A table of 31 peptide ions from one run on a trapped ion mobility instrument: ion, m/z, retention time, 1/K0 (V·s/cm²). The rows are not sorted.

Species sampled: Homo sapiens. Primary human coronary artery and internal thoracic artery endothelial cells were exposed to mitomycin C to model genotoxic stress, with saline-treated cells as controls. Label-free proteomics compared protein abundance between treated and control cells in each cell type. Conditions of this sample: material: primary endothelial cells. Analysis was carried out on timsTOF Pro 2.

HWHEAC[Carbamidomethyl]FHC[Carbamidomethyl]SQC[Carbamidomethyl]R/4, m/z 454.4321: 8.5 min, 1/K0 0.783
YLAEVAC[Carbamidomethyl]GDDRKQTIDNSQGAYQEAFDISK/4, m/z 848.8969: 33.7 min, 1/K0 1.022
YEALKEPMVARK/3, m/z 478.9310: 13.8 min, 1/K0 0.756
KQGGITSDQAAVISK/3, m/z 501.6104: 13.1 min, 1/K0 0.751
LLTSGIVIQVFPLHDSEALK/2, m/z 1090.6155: 57.5 min, 1/K0 1.308
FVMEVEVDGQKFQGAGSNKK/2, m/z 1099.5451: 28.4 min, 1/K0 1.253
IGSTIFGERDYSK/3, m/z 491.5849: 21.4 min, 1/K0 0.754
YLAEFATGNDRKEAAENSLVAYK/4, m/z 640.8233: 29.6 min, 1/K0 0.886
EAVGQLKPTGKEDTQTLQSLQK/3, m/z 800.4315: 20.3 min, 1/K0 0.936
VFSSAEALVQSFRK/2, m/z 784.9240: 40.8 min, 1/K0 1.092
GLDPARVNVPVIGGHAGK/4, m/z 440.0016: 29.6 min, 1/K0 0.732
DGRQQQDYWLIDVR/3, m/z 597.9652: 41.1 min, 1/K0 0.812
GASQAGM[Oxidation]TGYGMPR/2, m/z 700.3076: 12.8 min, 1/K0 0.945
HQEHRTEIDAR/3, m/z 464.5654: 5.6 min, 1/K0 0.808
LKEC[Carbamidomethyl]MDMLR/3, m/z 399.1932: 19.5 min, 1/K0 0.743
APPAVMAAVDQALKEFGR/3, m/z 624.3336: 60.8 min, 1/K0 0.941
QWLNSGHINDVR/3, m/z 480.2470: 20.5 min, 1/K0 0.833
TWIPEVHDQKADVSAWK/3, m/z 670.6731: 31.6 min, 1/K0 0.894
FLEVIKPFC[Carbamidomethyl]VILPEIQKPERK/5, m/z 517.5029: 55.4 min, 1/K0 0.803
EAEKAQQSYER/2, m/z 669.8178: 5.9 min, 1/K0 0.955
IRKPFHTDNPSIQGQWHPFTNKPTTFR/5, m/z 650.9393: 26.6 min, 1/K0 0.915
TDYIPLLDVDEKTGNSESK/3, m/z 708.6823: 41.4 min, 1/K0 0.858
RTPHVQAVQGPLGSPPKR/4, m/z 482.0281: 13.0 min, 1/K0 0.819
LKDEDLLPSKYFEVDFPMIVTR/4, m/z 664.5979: 59.3 min, 1/K0 0.857
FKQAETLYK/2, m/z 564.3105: 12.1 min, 1/K0 0.879
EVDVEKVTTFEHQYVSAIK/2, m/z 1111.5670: 38.9 min, 1/K0 1.284
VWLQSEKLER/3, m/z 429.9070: 20.7 min, 1/K0 0.769
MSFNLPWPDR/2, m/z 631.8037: 51.5 min, 1/K0 0.892
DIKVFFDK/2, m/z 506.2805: 32.7 min, 1/K0 0.819
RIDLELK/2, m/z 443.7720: 21.1 min, 1/K0 0.807
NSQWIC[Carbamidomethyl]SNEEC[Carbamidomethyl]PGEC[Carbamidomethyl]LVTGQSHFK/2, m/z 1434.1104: 34.0 min, 1/K0 1.306